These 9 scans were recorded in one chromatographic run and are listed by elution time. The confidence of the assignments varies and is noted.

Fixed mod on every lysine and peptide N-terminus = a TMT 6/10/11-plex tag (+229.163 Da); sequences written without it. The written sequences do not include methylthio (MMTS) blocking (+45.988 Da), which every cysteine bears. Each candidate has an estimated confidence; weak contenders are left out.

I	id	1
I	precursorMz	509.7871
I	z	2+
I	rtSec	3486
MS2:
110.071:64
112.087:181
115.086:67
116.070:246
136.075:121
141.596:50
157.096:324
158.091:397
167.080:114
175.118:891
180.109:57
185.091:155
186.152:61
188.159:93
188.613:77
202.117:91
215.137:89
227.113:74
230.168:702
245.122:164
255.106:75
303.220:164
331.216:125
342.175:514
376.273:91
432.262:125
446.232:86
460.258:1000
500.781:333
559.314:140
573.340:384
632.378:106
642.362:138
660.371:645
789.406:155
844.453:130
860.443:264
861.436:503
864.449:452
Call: TELSPSR (more likely than not)
Precursor neutral mass: 1017.560 Da
Annotation: 460.258 = b2 | 175.118 = y1 | 230.168 = tag ion | 660.371 = b4 | 342.175 = y3-NH3 | 158.091 = y1-NH3 | 573.340 = b3 | 500.781 = prec-H2O 2+ | 157.096 = int. SP-CO | 112.087 = R-NH3 immonium | 303.220 = a1 | 245.122 = y2-NH3 | 185.091 = int. SP | 559.314 = y5 | 642.362 = b4-H2O | 844.453 = b6 | 331.216 = b1 | 432.262 = a2 | 167.080 = int. SP-H2O | 632.378 = a4 | 446.232 = y4

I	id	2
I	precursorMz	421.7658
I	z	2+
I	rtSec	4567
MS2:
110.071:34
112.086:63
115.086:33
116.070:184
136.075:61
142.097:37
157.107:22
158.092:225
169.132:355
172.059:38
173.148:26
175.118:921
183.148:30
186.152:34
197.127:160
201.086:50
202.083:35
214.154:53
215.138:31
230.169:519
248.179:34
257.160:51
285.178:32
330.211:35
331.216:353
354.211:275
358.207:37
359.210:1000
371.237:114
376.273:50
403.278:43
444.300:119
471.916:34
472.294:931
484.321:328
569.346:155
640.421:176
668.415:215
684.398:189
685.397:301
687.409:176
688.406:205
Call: unknown
Precursor neutral mass: 841.517 Da

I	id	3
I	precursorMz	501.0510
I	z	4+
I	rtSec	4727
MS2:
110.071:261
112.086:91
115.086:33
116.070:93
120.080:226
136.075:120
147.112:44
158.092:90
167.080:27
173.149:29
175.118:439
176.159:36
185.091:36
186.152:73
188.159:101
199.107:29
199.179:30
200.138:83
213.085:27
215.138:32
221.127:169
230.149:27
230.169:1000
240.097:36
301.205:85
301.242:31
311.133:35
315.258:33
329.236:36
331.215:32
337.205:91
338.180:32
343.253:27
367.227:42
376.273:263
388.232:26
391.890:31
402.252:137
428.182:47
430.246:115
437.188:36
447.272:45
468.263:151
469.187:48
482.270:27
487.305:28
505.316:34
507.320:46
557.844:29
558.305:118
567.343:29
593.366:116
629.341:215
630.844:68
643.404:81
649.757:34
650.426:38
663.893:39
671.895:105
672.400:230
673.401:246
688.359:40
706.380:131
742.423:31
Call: unidentified
Precursor neutral mass: 2000.175 Da

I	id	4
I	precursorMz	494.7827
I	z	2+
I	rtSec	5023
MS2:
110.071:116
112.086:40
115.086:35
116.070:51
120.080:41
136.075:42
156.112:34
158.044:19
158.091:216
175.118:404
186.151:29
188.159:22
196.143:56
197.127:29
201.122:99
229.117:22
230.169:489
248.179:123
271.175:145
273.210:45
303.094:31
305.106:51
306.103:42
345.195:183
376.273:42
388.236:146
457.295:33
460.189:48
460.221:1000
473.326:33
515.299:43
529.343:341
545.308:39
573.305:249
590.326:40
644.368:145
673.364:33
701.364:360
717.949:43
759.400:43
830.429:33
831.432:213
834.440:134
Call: DDAAVLR (less likely)
Precursor neutral mass: 987.551 Da
Annotation: 460.221 = b2 | 230.169 = tag ion | 175.118 = y1 | 701.364 = b5 | 529.343 = y5 | 158.091 = y1-NH3 | 345.195 = b1 | 644.368 = y6 | 271.175 = y2-NH3 | 112.086 = R-NH3 immonium | 673.364 = a5

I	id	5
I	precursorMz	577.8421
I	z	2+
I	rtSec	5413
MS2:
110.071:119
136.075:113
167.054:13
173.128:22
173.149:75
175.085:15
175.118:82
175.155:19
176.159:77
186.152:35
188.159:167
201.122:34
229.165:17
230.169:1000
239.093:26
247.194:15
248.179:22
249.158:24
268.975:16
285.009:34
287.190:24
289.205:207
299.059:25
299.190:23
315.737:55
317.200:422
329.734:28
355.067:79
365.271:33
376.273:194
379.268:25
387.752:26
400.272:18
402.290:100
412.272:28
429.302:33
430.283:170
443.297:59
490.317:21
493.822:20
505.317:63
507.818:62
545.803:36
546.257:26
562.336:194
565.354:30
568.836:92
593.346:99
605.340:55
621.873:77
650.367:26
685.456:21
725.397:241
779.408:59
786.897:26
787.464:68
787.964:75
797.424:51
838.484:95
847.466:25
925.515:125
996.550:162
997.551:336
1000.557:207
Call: unidentified
Precursor neutral mass: 1153.670 Da

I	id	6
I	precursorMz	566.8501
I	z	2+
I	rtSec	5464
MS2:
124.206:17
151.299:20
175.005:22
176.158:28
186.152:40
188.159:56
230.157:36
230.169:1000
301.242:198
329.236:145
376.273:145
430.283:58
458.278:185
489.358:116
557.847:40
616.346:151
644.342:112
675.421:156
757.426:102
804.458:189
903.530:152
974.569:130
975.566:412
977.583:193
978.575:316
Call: none found
Precursor neutral mass: 1131.686 Da

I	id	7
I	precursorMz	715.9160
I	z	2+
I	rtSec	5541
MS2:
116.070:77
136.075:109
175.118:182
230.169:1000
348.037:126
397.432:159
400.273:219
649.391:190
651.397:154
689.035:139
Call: no peptide assigned
Precursor neutral mass: 1429.817 Da

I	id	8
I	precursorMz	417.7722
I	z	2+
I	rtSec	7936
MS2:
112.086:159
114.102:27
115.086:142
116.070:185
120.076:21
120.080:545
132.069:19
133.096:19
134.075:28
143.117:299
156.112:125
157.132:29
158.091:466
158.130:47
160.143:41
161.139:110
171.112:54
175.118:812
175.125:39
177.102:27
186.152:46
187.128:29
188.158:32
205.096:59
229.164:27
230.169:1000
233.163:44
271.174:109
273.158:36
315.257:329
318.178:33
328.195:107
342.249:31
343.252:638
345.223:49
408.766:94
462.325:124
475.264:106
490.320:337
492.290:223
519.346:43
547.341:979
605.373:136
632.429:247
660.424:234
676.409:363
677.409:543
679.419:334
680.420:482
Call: not identified
Precursor neutral mass: 833.530 Da

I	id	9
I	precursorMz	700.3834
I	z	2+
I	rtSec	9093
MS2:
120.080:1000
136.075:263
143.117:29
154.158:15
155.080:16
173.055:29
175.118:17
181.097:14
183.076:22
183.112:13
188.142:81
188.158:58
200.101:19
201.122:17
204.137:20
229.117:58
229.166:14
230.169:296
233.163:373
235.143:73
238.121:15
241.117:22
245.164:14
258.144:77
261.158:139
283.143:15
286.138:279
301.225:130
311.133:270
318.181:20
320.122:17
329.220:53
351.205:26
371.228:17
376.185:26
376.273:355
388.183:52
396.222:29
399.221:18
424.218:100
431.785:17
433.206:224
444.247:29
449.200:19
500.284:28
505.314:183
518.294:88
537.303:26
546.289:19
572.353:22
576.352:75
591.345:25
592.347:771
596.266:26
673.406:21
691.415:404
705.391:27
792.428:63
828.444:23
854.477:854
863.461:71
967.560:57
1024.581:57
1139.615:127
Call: unknown
Precursor neutral mass: 1398.752 Da

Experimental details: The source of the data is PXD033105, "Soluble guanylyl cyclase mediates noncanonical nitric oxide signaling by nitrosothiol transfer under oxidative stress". The study's record names Mus musculus and Rattus norvegicus. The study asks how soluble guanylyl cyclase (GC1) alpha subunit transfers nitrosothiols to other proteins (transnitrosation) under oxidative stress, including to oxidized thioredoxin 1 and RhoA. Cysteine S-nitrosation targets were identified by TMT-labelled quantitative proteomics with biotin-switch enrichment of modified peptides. The proteins had been digested by trypsin. Instrument: Q Exactive HF.